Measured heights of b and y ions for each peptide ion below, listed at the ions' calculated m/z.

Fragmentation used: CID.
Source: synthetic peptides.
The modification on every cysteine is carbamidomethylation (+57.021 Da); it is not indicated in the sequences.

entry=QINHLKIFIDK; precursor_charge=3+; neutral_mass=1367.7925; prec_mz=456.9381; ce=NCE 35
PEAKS
318.192 [0.50] <y5 2+>
438.781 [1.00] <y7 2+>
522.292 [0.50] <y4>
564.332 [0.50] <y9 2+>
611.851 [1.00] <b10 2+>
635.376 [1.00] <y5>

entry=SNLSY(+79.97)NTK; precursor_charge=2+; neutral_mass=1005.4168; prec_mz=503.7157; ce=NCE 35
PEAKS
202.082 [0.47] <b2>
248.160 [0.02] <y2>
303.120 [0.03] <y4 2+>
315.166 [0.25] <b3>
346.636 [0.01] <y5 2+>
362.203 [0.04] <y3>
402.198 [0.09] <b4>
403.178 [0.21] <y6 2+>
460.200 [0.08] <y7 2+>
605.233 [0.34] <y4>
645.228 [0.02] <b5>
692.265 [1.00] <y5>
759.271 [0.03] <b6>
805.349 [0.71] <y6>
860.319 [0.03] <b7>

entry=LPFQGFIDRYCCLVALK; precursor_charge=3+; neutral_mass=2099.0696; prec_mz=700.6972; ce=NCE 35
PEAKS
211.144 [0.02] <b2>
331.234 [0.04] <y3>
358.213 [0.02] <b3>
486.271 [0.04] <b4>
537.790 [0.02] <b9 2+>
543.293 [0.04] <b5>
591.810 [0.16] <y9 2+>
619.322 [0.06] <b10 2+>
649.323 [0.08] <y10 2+>
705.865 [0.02] <y11 2+>
779.352 [0.18] <b12 2+>
807.910 [0.90] <y13 2+>
835.895 [0.04] <b13 2+>
863.448 [0.20] <y7>
871.939 [0.67] <y14 2+>
885.429 [0.06] <b14 2+>
918.472 [0.06] <b8>
920.947 [0.08] <b15 2+>
945.474 [1.00] <y15 2+>
977.489 [0.04] <b16 2+>
994.000 [0.31] <y16 2+>

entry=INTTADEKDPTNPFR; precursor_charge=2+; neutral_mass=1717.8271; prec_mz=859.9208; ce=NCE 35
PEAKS
419.240 [0.08] <y3>
501.267 [0.01] <b5>
533.283 [0.03] <y4>
543.259 [0.01] <b10 2+>
552.278 [0.02] <y9 2+>
616.294 [0.04] <b6>
645.310 [0.01] <y11 2+>
695.833 [0.05] <y12 2+>
731.383 [1.00] <y6>
745.336 [0.03] <b7>
746.357 [0.15] <y13 2+>
803.379 [0.08] <y14 2+>
846.410 [0.19] <y7>
873.431 [0.02] <b8>
974.505 [0.13] <y8>
988.458 [0.56] <b9>
1085.511 [0.02] <b10>
1103.548 [0.21] <y9>
1186.559 [0.01] <b11>
1218.575 [0.12] <y10>
1289.612 [0.07] <y11>
1300.602 [0.06] <b12>
1390.660 [0.03] <y12>
1491.707 [0.02] <y13>
1544.723 [0.02] <b14>

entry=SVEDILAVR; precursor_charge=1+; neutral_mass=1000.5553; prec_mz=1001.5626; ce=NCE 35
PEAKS
431.177 [0.07] <b4>
458.309 [0.06] <y4>
544.261 [0.05] <b5>
571.393 [1.00] <y5>
657.345 [0.03] <b6>
686.420 [0.33] <y6>
728.383 [0.09] <b7>
815.462 [0.02] <y7>
827.451 [0.03] <b8>
914.531 [0.01] <y8>

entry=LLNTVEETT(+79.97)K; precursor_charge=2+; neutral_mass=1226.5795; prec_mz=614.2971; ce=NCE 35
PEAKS
227.175 [0.25] <b2>
328.127 [0.04] <y2>
341.218 [0.11] <b3>
344.133 [0.02] <y5 2+>
429.174 [0.06] <y3>
442.266 [0.11] <b4>
444.192 [0.02] <y7 2+>
501.213 [0.17] <y8 2+>
541.334 [0.29] <b5>
558.217 [0.14] <y4>
670.377 [0.10] <b6>
687.260 [0.51] <y5>
786.328 [0.25] <y6>
799.420 [0.03] <b7>
887.376 [0.25] <y7>
900.467 [0.02] <b8>
1001.419 [1.00] <y8>
1081.481 [0.01] <b9>
1114.503 [0.03] <y9>

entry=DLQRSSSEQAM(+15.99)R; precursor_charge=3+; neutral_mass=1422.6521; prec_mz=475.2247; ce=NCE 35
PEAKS
175.119 [0.04] <y1>
229.118 [0.19] <b2>
257.143 [0.02] <b4 2+>
261.129 [0.06] <y4 2+>
300.659 [0.03] <b5 2+>
322.154 [0.15] <y2>
325.650 [0.08] <y5 2+>
344.175 [0.08] <b6 2+>
357.177 [0.03] <b3>
369.166 [0.18] <y6 2+>
387.691 [0.08] <b7 2+>
393.191 [0.40] <y3>
412.682 [0.03] <y7 2+>
452.212 [0.21] <b8 2+>
456.198 [0.03] <y8 2+>
513.278 [0.05] <b4>
516.241 [0.21] <b9 2+>
521.250 [0.49] <y4>
534.249 [0.27] <y9 2+>
551.760 [0.12] <b10 2+>
598.278 [1.00] <y10 2+>
600.310 [0.06] <b5>
625.278 [0.06] <b11 2+>
650.293 [0.13] <y5>
687.342 [0.12] <b6>
737.325 [0.13] <y6>
774.374 [0.09] <b7>
903.417 [0.05] <b8>

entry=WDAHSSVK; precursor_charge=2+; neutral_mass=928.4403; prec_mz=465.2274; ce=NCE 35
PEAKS
147.113 [0.09] <y1>
246.181 [0.03] <y2>
279.156 [0.02] <y5 2+>
302.114 [0.29] <b2>
314.674 [0.23] <y6 2+>
333.213 [0.06] <y3>
372.188 [0.08] <y7 2+>
373.151 [0.10] <b3>
392.175 [0.02] <b7 2+>
420.245 [0.23] <y4>
510.210 [0.09] <b4>
557.304 [0.25] <y5>
597.242 [0.06] <b5>
628.341 [1.00] <y6>
684.274 [0.02] <b6>
743.368 [0.44] <y7>
783.342 [0.18] <b7>

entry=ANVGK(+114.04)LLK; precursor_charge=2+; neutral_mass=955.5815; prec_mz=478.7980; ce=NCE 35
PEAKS
147.113 [0.11] <y1>
186.087 [0.40] <b2>
260.197 [0.15] <y2>
285.156 [0.16] <b3>
292.661 [0.08] <b5 2+>
308.213 [0.01] <y4 2+>
336.724 [0.04] <y5 2+>
342.177 [0.04] <b4>
373.281 [0.25] <y3>
386.258 [0.53] <y6 2+>
405.745 [0.05] <b7 2+>
443.279 [0.17] <y7 2+>
584.315 [0.13] <b5>
615.419 [0.13] <y4>
672.440 [1.00] <y5>
697.399 [0.14] <b6>
771.509 [0.46] <y6>
810.483 [0.35] <b7>

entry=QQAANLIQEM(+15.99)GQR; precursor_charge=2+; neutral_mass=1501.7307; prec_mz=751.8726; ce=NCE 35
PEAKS
257.124 [0.03] <b2>
360.199 [0.15] <y3>
382.671 [0.09] <y6 2+>
495.755 [0.12] <y8 2+>
507.234 [0.18] <y4>
588.296 [0.06] <y10 2+>
623.814 [0.09] <y11 2+>
626.326 [0.06] <b6>
636.277 [0.41] <y5>
739.410 [0.06] <b7>
764.336 [1.00] <y6>
867.468 [0.03] <b8>
877.420 [0.65] <y7>
990.504 [0.26] <y8>
1104.547 [0.29] <y9>
1175.584 [0.09] <y10>
1246.621 [0.21] <y11>
1328.626 [0.03] <b12>

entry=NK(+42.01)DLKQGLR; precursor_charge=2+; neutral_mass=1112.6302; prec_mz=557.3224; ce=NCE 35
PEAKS
175.119 [0.08] <y1>
285.156 [0.43] <b2>
288.203 [0.04] <y2>
345.224 [0.33] <y3>
357.735 [0.03] <y6 2+>
400.183 [0.38] <b3>
413.725 [0.04] <b7 2+>
415.248 [0.09] <y7 2+>
470.267 [0.02] <b8 2+>
473.283 [0.56] <y4>
500.301 [0.49] <y8 2+>
513.267 [0.20] <b4>
601.378 [0.35] <y5>
641.362 [0.04] <b5>
714.462 [0.49] <y6>
769.420 [0.12] <b6>
826.442 [0.03] <b7>
829.489 [1.00] <y7>
939.526 [0.13] <b8>

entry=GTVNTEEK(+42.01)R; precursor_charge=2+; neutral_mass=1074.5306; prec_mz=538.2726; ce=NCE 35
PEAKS
159.076 [0.01] <b2>
175.119 [0.13] <y1>
258.145 [0.06] <b3>
345.224 [0.29] <y2>
372.188 [0.18] <b4>
409.704 [0.09] <y6 2+>
451.217 [0.06] <b8 2+>
459.238 [0.79] <y7 2+>
473.235 [0.16] <b5>
474.267 [0.50] <y3>
509.762 [0.03] <y8 2+>
602.278 [0.08] <b6>
603.310 [0.62] <y4>
704.357 [0.62] <y5>
731.321 [0.06] <b7>
818.400 [1.00] <y6>
901.426 [0.19] <b8>
917.469 [0.11] <y7>

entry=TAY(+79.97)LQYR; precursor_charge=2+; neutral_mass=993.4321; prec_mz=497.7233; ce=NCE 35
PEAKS
173.092 [0.14] <b2>
175.119 [0.04] <y1>
338.182 [0.23] <y2>
416.122 [0.19] <b3>
447.199 [0.17] <y6 2+>
466.241 [0.19] <y3>
529.206 [0.08] <b4>
579.325 [0.29] <y4>
657.264 [0.07] <b5>
820.328 [0.03] <b6>
822.355 [1.00] <y5>
893.392 [0.04] <y6>

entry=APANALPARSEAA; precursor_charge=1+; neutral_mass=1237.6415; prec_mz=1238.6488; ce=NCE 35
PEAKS
354.177 [0.01] <b4>
425.214 [0.01] <b5>
533.268 [0.04] <y5>
538.298 [0.05] <b6>
604.305 [0.01] <y6>
701.358 [0.15] <y7>
814.442 [0.12] <y8>
862.489 [0.23] <b9>
885.479 [0.15] <y9>
949.521 [0.07] <b10>
999.522 [0.21] <y10>
1070.559 [0.58] <y11>
1078.564 [1.00] <b11>
1149.601 [0.29] <b12>
1167.612 [0.65] <y12>